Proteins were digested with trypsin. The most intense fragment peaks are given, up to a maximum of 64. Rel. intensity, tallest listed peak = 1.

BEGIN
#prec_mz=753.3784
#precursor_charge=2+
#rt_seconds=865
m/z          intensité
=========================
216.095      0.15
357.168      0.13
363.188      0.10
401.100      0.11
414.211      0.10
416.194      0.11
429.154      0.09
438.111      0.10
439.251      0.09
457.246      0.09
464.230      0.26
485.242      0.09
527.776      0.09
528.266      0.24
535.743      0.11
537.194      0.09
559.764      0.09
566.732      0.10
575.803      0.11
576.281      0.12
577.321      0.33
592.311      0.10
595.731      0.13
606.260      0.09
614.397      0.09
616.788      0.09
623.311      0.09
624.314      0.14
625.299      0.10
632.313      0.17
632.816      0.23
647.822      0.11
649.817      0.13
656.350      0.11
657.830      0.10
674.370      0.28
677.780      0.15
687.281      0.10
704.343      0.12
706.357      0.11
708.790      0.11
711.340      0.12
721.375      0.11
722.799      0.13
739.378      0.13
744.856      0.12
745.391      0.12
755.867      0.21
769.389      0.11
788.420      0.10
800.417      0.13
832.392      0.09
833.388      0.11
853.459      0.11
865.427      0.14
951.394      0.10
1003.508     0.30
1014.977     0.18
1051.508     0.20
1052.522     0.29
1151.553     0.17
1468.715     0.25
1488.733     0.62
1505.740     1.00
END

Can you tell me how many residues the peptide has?
13 amino acid residues.

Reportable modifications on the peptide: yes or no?
Yes. Modification entry: oxidation on M4.

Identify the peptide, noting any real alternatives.
ELLM(ox)TNNPITTDK, very strong, 99%

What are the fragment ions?
m/z 363.188: y3
m/z 464.230: y4
m/z 485.242: b4-H2O
m/z 528.266: int(PITTD)
m/z 577.321: y5
m/z 623.311: y11-H2O++
m/z 632.313: y11++
m/z 632.816: y11++ M+1
m/z 656.350: y6-H2O
m/z 674.370: y6
m/z 744.856: prec-NH3++
m/z 788.420: y7
m/z 832.392: b7
m/z 1003.508: y9

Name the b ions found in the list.
b7.

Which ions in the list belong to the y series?
y3, y4, y5, y6, y7, y9 and y11.

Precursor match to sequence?
Theoretical m/z 753.3794; mass error -1.4 ppm.